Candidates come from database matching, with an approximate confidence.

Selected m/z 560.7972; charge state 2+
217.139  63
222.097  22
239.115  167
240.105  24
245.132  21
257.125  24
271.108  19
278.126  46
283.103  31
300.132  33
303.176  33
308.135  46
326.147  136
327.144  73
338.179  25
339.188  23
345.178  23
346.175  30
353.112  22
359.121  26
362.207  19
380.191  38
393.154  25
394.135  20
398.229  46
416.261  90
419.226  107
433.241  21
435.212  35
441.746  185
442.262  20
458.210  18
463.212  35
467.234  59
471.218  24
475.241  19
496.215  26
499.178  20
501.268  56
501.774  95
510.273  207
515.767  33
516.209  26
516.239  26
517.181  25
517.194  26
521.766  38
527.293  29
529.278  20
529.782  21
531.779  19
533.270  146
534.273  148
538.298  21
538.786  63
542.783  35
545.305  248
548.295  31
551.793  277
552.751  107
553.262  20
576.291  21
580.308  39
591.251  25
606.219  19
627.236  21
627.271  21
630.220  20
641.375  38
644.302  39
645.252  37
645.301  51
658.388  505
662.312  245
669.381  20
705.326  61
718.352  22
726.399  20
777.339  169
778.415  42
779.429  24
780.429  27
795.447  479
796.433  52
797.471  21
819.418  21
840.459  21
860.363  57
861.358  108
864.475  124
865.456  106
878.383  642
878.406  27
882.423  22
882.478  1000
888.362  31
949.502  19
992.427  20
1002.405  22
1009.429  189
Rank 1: THSHLELAGR
Match confidence: confident, 99%
Error: +1.2 ppm
Cleavages seen: 7 of 9
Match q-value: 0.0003
Observed mass: 1119.580 Da
Residues the ladder does not order: A8-R10
Assignments:
239.12  b2+
303.18  y3+
308.14  b3-H2O+
326.15  b3+
380.19  internal HLE
398.23  y7++
416.26  y4+
435.21  a4+
441.75  y8++
463.21  b4+
475.24  internal HSHL
501.27  y9-H2O++
510.27  y9++
527.29  y5-H2O+
545.31  y5+
548.30  a5+
551.79  precursor-H2O++
576.29  b5+
658.39  y6+
705.33  b6+
778.42  y7-NH3+
795.45  y7+
864.48  y8-H2O+
865.46  y8-NH3+
882.48  y8+
Probable co-eluting peptide: IMTDENGQSK (2+), giving b2+ 245.13, y3+ 362.21, y4+ 419.23, y5+ 533.27, y6+ 662.31, y7+ 777.34, y8+ 878.38, y9+ 1009.43

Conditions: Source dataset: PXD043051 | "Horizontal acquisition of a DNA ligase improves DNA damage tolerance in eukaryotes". The sample was obtained from Adineta vaga. Bdelloid rotifer Adineta vaga was exposed to X-ray radiation and its soluble proteome was compared with non-irradiated animals at several times after irradiation. The aim was to find proteins induced by ionizing radiation, such as a horizontally acquired DNA ligase. Sample details: material: whole animal soluble protein extract. The digest was prepared with trypsin. Measured on timsTOF Pro.